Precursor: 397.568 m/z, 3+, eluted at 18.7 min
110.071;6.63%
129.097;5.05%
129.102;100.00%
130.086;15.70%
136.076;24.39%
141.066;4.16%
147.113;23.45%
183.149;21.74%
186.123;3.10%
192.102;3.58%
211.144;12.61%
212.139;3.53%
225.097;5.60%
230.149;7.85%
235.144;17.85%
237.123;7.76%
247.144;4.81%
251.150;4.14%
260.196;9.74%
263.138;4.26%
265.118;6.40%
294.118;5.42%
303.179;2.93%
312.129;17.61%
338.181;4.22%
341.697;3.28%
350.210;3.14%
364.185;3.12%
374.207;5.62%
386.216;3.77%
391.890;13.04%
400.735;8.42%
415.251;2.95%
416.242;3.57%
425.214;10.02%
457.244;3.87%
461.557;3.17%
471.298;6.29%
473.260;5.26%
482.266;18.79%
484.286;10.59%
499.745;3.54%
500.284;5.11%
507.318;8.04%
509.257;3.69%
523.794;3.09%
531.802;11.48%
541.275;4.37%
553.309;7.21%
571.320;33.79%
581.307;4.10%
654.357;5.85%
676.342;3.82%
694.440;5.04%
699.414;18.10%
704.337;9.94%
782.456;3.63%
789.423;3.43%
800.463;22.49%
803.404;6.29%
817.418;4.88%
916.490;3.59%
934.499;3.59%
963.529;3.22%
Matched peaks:
* 110.071 = imm H
* 129.102 = y1-H2O
* 130.086 = y1-NH3
* 136.076 = imm Y
* 147.113 = y1
* 211.144 = b2-NH3
* 212.139 = int. TK-H2O
* 225.097 = int. SH
* 230.149 = int. TK
* 235.144 = int. VY-CO
* 237.123 = int. YT-CO
* 251.150 = int. HL
* 260.196 = y2
* 263.138 = int. VY
* 265.118 = int. YT
* 294.118 = int. SSH-H2O
* 312.129 = int. SSH
* 338.181 = int. SHL
* 341.697 = y6-NH3(2+)
* 350.210 = y6(2+)
* 364.185 = int. VYT
* 374.207 = b3-NH3
* 391.890 = prec-NH3(3+)
* 400.735 = y7(2+)
* 425.214 = int. SSHL
* 457.244 = b8-H2O(2+)
* 473.260 = y8-H2O(2+)
* 482.266 = y8(2+)
* 484.286 = y4
* 531.802 = y9(2+)
* 553.309 = y5-H2O
* 571.320 = y5
* 699.414 = y6
* 782.456 = y7-H2O
* 800.463 = y7
* 963.529 = y8
Ranked matches:
  KVYTKSSHLK - 0.99
Calculated mass: 1189.6819 Da; Explained intensity: 76%; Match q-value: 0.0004; Residues whose order the peaks leave open: S7-H8

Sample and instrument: Taxonomy: Homo sapiens. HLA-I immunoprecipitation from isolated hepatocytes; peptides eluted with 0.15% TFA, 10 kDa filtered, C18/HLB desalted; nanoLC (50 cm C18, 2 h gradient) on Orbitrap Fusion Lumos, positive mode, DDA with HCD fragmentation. Recorded for this sample: extract: HLA-I bound peptides (immunoprecipitation). Digestion protocol: none (no protease). Instrument: Orbitrap Fusion Lumos, HCD.